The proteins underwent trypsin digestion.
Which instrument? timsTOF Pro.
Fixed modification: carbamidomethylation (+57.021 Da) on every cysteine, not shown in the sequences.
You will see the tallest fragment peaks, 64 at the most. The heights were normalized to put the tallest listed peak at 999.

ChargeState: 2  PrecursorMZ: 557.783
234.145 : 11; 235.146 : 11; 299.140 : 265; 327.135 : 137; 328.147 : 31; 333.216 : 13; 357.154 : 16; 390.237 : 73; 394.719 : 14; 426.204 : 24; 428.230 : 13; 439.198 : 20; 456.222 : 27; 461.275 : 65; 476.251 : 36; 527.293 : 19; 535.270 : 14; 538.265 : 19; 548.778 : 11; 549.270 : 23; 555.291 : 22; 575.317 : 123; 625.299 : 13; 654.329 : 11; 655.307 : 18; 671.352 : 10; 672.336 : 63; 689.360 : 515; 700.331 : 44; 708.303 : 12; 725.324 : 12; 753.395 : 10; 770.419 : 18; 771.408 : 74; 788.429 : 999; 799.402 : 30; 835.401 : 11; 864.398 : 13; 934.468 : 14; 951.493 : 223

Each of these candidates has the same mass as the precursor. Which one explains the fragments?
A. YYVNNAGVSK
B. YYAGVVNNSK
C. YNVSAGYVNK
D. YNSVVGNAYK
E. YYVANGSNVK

Which one? A, YYVNNAGVSK.

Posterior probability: 99%
Interpreted peaks: 234.15 (y2), 299.14 (a2), 327.14 (b2), 333.22 (y3), 357.15 (NNAG internal), 390.24 (y4), 394.72 (y8 2+), 426.20 (b3), 461.28 (y5), 476.25 (y9 2+), 548.78 (prec-H2O 2+), 549.27 (prec-NH3 2+), 575.32 (y6), 671.35 (y7-H2O), 672.34 (y7-NH3), 689.36 (y7), 708.30 (b6-NH3), 725.32 (b6), 770.42 (y8-H2O), 771.41 (y8-NH3), 788.43 (y8), 864.40 (b8-NH3), 934.47 (y9-NH3), 951.49 (y9)